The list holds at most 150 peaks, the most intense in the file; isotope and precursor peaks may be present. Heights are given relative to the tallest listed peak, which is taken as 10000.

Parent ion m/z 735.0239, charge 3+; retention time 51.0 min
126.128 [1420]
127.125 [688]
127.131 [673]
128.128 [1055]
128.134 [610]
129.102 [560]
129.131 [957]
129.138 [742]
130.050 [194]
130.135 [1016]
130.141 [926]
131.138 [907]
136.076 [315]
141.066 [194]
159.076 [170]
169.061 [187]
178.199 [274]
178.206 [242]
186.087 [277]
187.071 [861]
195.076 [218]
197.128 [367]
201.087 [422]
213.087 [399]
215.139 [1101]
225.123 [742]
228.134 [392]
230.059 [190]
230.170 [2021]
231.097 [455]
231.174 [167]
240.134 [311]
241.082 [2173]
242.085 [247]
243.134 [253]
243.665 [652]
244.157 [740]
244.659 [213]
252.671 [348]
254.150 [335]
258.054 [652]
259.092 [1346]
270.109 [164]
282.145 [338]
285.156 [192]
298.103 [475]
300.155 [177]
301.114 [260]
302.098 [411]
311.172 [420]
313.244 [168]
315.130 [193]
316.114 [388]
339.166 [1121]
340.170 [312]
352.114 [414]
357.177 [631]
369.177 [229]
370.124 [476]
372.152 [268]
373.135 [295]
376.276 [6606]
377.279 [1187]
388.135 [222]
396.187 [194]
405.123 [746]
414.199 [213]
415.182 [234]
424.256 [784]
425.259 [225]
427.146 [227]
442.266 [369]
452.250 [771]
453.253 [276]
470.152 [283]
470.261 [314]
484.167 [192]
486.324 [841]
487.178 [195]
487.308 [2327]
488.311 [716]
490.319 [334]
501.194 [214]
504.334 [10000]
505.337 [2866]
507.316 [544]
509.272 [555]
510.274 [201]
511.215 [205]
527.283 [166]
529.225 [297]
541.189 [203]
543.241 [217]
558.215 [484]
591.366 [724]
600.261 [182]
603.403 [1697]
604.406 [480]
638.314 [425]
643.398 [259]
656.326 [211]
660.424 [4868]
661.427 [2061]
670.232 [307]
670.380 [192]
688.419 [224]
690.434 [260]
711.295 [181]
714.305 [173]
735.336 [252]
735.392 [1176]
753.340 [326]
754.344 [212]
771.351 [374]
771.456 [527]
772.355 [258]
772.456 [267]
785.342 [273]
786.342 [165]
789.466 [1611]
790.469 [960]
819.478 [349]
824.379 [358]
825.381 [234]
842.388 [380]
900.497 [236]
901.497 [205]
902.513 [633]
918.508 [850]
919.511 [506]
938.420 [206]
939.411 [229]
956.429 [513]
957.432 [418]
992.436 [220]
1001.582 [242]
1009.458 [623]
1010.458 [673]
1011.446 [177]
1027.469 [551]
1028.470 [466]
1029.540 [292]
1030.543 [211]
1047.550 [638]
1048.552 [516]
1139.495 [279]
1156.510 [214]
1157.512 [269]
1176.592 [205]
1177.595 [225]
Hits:
- ELGGLGEDANAEEEEGVQK(tmt) (prob. 0.99)
Modifications: a TMT 6/10/11-plex tag on K19 | Precursor mass error: +0.4 ppm | Explained intensity: 82% | Cleavages seen: 17 of 18 | From protein: Protein canopy homolog 3 (Cnpy3, Q9DAU1) | Position in protein: 246-264 | Protein's organism: Mus musculus
Assignments: 376.276 -> y(1), 504.334 -> y(2), 252.671 -> y(2)(2+), 603.403 -> y(3), 660.424 -> y(4), 789.466 -> y(5), 918.508 -> y(6), 1047.550 -> y(7), 1176.592 -> y(8), 243.134 -> b(2), 300.155 -> b(3), 357.177 -> b(4), 470.261 -> b(5), 527.283 -> b(6), 656.326 -> b(7), 771.351 -> b(8), 842.388 -> b(9), 956.429 -> b(10), 1027.469 -> b(11), 1156.510 -> b(12), 486.324 -> y(2)-H2O, 487.308 -> y(2)-NH3, 244.157 -> y(2)-NH3(2+), 643.398 -> y(4)-NH3, 771.456 -> y(5)-H2O, 900.497 -> y(6)-H2O, 1029.540 -> y(7)-H2O, 225.123 -> b(2)-H2O, 282.145 -> b(3)-H2O, 339.166 -> b(4)-H2O, 452.250 -> b(5)-H2O, 509.272 -> b(6)-H2O, 638.314 -> b(7)-H2O, 753.340 -> b(8)-H2O, 824.379 -> b(9)-H2O, 938.420 -> b(10)-H2O, 939.411 -> b(10)-NH3, 1009.458 -> b(11)-H2O, 215.139 -> a(2), 442.266 -> a(5), 159.076 -> int. GE-CO, 169.061 -> int. GE-H2O, 186.087 -> int. AN, 187.071 -> int. GE, 201.087 -> int. AE, 228.134 -> int. VQ, 231.097 -> int. EE-CO, 241.082 -> int. EE-H2O, 259.092 -> int. EE, 285.156 -> int. GVQ, 298.103 -> int. EDA-H2O, 301.114 -> int. DAN, 302.098 -> int. GED, 315.130 -> int. NAE, 316.114 -> int. EDA, 370.124 -> int. EEE-H2O, 372.152 -> int. DANA, 373.135 -> int. GEDA, 388.135 -> int. EEE, 414.199 -> int. EGVQ, 415.182 -> int. LGED, 230.170 -> whole tag, 126.128 -> reporter, 127.125 -> reporter, 127.131 -> reporter, 128.128 -> reporter, 128.134 -> reporter, 129.131 -> reporter, 129.138 -> reporter, 130.135 -> reporter, 130.141 -> reporter, 131.138 -> reporter, 231.174 -> whole tag iso1, 242.085 -> int. EE-H2O iso1, 244.659 -> y(2)-NH3(2+) iso1, 340.170 -> b(4)-H2O iso1, 377.279 -> y(1) iso1, 453.253 -> b(5)-H2O iso1, 488.311 -> y(2)-NH3 iso1, 505.337 -> y(2) iso1, 510.274 -> b(6)-H2O iso1, 604.406 -> y(3) iso1, 661.427 -> y(4) iso1, 754.344 -> b(8)-H2O iso1, 772.355 -> b(8) iso1, 772.456 -> y(5)-H2O iso1, 790.469 -> y(5) iso1, 825.381 -> b(9)-H2O iso1, 901.497 -> y(6)-H2O iso1, 919.511 -> y(6) iso1, 957.432 -> b(10) iso1, 1010.458 -> b(11)-H2O iso1, 1028.470 -> b(11) iso1, 1030.543 -> y(7)-H2O iso1, 1048.552 -> y(7) iso1, 1157.512 -> b(12) iso1, 1177.595 -> y(8) iso1

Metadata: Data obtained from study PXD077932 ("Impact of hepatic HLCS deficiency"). Source species: Mus musculus. Sample details: run type: fraction series; material: liver; genotype: Hlcs floxed; time: 24 h fasted; tmt mix: eGFP-injected control and iCre-injected Hlcs liver knockout; fraction: 21. Protein cleavage by trypsin. Instrument and fragmentation method: Orbitrap Fusion Lumos, HCD.